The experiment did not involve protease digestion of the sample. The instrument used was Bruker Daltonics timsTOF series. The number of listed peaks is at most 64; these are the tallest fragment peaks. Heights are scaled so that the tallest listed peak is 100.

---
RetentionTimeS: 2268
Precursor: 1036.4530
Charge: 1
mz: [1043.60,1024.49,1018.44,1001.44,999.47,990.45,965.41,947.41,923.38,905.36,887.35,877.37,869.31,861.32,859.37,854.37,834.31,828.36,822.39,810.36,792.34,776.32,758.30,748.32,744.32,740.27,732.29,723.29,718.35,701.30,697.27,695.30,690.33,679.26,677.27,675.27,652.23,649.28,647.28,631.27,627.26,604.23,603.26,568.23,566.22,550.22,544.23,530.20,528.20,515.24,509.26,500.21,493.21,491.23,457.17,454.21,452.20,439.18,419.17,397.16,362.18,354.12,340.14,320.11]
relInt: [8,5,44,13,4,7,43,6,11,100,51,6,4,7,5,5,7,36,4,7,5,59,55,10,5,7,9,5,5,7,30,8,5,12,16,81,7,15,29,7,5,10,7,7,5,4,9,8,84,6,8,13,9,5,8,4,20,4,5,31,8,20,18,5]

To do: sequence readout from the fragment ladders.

With m/z 1036.4530 and charge 1+, the precursor has a neutral mass of 1035.446 Da.

y-ion ladder, read starting at the C-terminus, from H2O plus a proton (19.018):
y ion 509.26: +490.24 = a stretch of undetermined residues
y ion 828.36: +319.10 = a stretch of undetermined residues
y ion 965.41: +137.05 = H
Subtracting the last y ion from MH+: 71.04 = A

The b series is read from the N-terminus and starts from a proton (1.007):
b ion 340.14: +339.13 = a stretch of undetermined residues
b ion 397.16: +57.02 = G
b ion 528.20: +131.04 = M
b ion 675.27: +147.07 = F
b ion 776.32: +101.05 = T
b ion 905.36: +129.04 = E
Gap between the last b ion and the whole peptide (MH+, less water): 113.08 = L/I

Given the precursor mass, the b ion at 340.14 and the y ion at 828.36 break bonds that are 131.04 apart: M

The spectrum is assigned to AHMGMFTEL, calculated mass 1035.452 Da. The steps do not tell L from I, so the letters chosen there are not shown by the ladders.

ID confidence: very strong, 99%
Interpreted peaks: y4 at 509.26 | y7 +MGM at 828.36 | y8 +H at 965.41 | b3 +AHM at 340.14 | b4 +G at 397.16 | b5 +M at 528.20 | b6 +F at 675.27 | b7 +T at 776.32 | b8 +E at 905.36 | y7-H2O at 810.36 | y8-H2O at 947.41 | b7-H2O at 758.30 | b8-H2O at 887.35 | a5 at 500.21 | a6 at 647.28 | a7 at 748.32 | a8 at 877.37 | prec-H2O at 1018.44 | internal-MGM at 320.11 | internal-HMGM at 457.17